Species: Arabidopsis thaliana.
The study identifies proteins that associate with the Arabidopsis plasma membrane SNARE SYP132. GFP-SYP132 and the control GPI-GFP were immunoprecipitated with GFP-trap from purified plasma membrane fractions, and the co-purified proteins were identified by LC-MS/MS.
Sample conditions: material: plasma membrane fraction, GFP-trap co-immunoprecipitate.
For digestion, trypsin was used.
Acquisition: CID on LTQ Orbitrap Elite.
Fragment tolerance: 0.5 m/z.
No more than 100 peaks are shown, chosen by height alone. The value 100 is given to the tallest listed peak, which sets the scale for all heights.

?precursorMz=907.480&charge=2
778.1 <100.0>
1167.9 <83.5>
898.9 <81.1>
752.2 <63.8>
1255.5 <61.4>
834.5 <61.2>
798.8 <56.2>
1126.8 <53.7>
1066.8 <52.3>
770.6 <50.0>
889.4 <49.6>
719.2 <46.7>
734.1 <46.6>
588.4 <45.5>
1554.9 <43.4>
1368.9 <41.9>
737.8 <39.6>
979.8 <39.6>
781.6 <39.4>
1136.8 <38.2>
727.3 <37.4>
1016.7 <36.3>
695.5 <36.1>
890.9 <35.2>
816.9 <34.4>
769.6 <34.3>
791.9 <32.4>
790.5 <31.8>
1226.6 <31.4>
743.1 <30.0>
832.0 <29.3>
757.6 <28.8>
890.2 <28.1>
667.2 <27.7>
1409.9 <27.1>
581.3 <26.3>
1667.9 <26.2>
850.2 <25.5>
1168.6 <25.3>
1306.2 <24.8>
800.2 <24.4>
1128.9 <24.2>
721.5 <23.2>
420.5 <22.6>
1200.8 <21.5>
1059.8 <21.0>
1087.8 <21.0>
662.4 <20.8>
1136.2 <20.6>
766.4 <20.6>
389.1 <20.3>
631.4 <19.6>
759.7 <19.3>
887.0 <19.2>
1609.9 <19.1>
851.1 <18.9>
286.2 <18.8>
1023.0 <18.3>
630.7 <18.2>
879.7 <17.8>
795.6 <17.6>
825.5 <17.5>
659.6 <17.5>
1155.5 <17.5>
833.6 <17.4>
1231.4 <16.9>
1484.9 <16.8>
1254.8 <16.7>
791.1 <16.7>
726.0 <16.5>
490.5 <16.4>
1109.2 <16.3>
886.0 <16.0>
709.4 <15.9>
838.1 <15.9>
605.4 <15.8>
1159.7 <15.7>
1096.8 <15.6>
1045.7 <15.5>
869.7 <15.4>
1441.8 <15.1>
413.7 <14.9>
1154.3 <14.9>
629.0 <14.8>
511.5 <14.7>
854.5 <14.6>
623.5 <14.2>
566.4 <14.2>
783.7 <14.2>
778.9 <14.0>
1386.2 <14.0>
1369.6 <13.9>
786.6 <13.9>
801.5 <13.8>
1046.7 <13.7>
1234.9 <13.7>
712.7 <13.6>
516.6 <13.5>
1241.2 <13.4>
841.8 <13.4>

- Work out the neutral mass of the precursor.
  That works out to 1812.945 Da: (m/z − 1.00728) × 2.

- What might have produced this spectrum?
  1. KQLEDIASQLELGEIQ, high

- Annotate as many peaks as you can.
  b14(2+) 778.1, precursor-H2O(2+) 898.9, b7 798.8, b10 1126.8, b14 1554.9, b12 1368.9, b7-NH3 781.6, b6 727.3, y9 1016.7, b15 1667.9, y11 1200.8, y10 1087.8, y3 389.1, b6-H2O 709.4, y7 801.5

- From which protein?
  ATP synthase subunit delta, chloroplastic (ATPD, Q9SSS9), residues 216 to 231.

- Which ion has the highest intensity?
  The ion b14(2+) gives the peak at m/z 778.1; it corresponds to the first 14 residues (KQLEDIASQLELGE), charge 2+.